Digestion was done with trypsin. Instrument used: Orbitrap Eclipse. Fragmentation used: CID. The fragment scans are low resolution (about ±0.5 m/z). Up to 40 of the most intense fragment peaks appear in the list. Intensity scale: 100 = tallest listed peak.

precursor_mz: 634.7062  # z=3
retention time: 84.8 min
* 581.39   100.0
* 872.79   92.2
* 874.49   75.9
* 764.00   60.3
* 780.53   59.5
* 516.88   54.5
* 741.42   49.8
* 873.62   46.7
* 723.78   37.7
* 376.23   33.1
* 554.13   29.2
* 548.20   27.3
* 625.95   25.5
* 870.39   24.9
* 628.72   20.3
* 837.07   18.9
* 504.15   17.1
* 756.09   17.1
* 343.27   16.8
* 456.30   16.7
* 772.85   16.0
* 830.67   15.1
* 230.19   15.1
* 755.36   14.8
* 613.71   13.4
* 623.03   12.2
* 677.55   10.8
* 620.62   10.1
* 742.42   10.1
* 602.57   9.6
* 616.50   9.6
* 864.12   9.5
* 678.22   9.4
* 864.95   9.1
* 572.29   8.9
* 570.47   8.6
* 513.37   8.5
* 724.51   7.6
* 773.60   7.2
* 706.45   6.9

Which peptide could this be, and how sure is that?
(tmt)-LIGIDEVSAARGDK(tmt)
Certainty: 99%
Could also be: -

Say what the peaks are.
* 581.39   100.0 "y9^2"
* 872.79   92.2 "?"
* 874.49   75.9 "?"
* 764.00   60.3 "b13^2"
* 780.53   59.5 "y13^2"
* 516.88   54.5 "y8^2"
* 741.42   49.8 "b5"
* 873.62   46.7 "?"
* 723.78   37.7 "y12^2"
* 376.23   33.1 "y1"
* 554.13   29.2 "?"
* 548.20   27.3 "y3"
* 625.95   25.5 "?"
* 870.39   24.9 "b6"
* 628.72   20.3 "precursor-H2O^3"
* 837.07   18.9 "?"
* 504.15   17.1 "?"
* 756.09   17.1 "?"
* 343.27   16.8 "b1"
* 456.30   16.7 "b2"
* 772.85   16.0 "?"
* 830.67   15.1 "?"
* 230.19   15.1 "?"
* 755.36   14.8 "?"
* 613.71   13.4 "?"
* 623.03   12.2 "?"
* 677.55   10.8 "?"
* 620.62   10.1 "?"
* 742.42   10.1 "b5 M+1"
* 602.57   9.6 "?"
* 616.50   9.6 "?"
* 864.12   9.5 "?"
* 678.22   9.4 "b11^2"
* 864.95   9.1 "?"
* 572.29   8.9 "?"
* 570.47   8.6 "?"
* 513.37   8.5 "b3"
* 724.51   7.6 "?"
* 773.60   7.2 "?"
* 706.45   6.9 "b12^2"

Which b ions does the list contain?
b1, b2, b3, b5, b6, b11, b12 and b13.